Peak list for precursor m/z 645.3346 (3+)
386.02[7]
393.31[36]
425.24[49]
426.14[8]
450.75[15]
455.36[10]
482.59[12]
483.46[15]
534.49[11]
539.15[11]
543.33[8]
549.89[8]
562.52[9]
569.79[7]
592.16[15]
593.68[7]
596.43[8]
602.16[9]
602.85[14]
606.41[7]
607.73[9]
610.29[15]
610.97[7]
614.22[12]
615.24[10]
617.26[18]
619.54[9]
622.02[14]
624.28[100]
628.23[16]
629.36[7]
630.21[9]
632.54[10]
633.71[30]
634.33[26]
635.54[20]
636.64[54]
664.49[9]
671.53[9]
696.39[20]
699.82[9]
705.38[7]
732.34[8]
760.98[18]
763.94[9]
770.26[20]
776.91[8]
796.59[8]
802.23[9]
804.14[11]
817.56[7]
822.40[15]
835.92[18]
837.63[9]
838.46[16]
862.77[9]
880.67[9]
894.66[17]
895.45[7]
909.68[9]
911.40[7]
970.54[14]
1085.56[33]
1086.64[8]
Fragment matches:
425.24,y8^2
632.54,y12^2
696.39,y13^2
760.98,y14^2
817.56,y15^2
671.53,b7
970.54,b10
1085.56,b11
543.33,b6 or b11^2
894.66,b18^2 or y17-H2O^2
1086.64,b11 13C
Peptide call: AGGDIEKAIDDM[Oxidation]RASGAIK
P(correct): 0.99
Elemental formula: C79H136N24O30S | Monoisotopic mass: 1932.9575 Da | Precursor error: +12.6 ppm | Intensity explained: 20% | Backbone bonds with an ion: 6 of 18 | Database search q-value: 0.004 | Precursor neutral mass: 1932.982 Da

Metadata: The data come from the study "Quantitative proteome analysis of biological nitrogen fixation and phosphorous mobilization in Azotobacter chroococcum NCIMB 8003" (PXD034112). Sample conditions: organism: Azotobacter chroococcum; strain: NCIMB 8003; material: cells. Enzyme used for proteolysis: trypsin. Fragment spectra were generated by CID and measured on Orbitrap Fusion. Fragment m/z values are accurate only to about 0.5.